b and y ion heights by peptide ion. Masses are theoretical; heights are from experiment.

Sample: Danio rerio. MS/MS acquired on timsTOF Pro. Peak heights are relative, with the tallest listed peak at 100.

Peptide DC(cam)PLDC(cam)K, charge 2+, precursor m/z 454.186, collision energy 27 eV
632.307:100 [y5]
422.170:35 [y3]
307.143:26 [y2]
535.254:19 [y4]
486.202:16 [b4]
276.065:13 [b2]

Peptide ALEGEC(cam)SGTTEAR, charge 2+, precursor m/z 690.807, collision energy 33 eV
375.199:100 [y3]
476.246:86 [y4]
577.294:71 [y5]
1196.485:71 [y11]
500.235:67 [b5]
634.315:67 [y6]
721.348:66 [y7]
881.378:58 [y8]
1067.442:58 [y10]
1135.457:42 [b11]
660.266:33 [b6]
747.298:15 [b7]

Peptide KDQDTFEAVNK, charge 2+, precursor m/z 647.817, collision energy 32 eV
487.215:100 [b4]
431.261:96 [y4]
261.156:87 [y2]
560.304:83 [y5]
244.129:75 [b2]
588.262:69 [b5]
923.447:60 [y8]
1166.532:57 [y10]
808.420:48 [y7]
707.372:46 [y6]
864.373:42 [b7]
360.224:41 [y3]
1051.505:37 [y9]
935.411:27 [b8]
1034.479:27 [b9]
1148.522:22 [b10]
735.331:14 [b6]
372.188:13 [b3]

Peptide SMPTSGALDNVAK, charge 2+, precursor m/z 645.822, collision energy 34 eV
730.409:100 [y7]
874.463:86 [y9]
431.261:83 [y4]
546.288:80 [y5]
659.372:80 [y6]
975.511:73 [y10]
317.218:69 [y3]
219.080:68 [b2]
787.431:63 [y8]
417.180:42 [b4]
1072.563:37 [y11]
316.133:32 [b3]
632.271:19 [b7]

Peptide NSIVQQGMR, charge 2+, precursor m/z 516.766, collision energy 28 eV
718.366:100 [y6]
619.298:74 [y5]
831.451:22 [y7]
363.181:18 [y3]
670.352:18 [b6]
491.239:17 [y4]
918.483:16 [y8]
542.293:10 [b5]
315.166:6 [b3]

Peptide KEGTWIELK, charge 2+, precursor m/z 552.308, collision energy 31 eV
975.515:100 [y8]
260.197:92 [y2]
602.293:82 [b5]
846.472:82 [y7]
715.377:80 [b6]
844.420:67 [b7]
389.239:62 [y3]
789.451:61 [y6]
502.324:56 [y4]
957.504:56 [b8]
688.403:50 [y5]
258.145:30 [b2]
416.214:17 [b4]

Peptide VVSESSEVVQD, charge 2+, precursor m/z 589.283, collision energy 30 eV
718.325:100 [b7]
262.103:87 [y2]
589.283:80 [y5]
199.144:66 [b2]
916.462:52 [b9]
502.251:47 [b5]
817.394:40 [b8]
460.240:25 [y4]
361.172:21 [y3]
415.219:11 [b4]
979.421:9 [y9]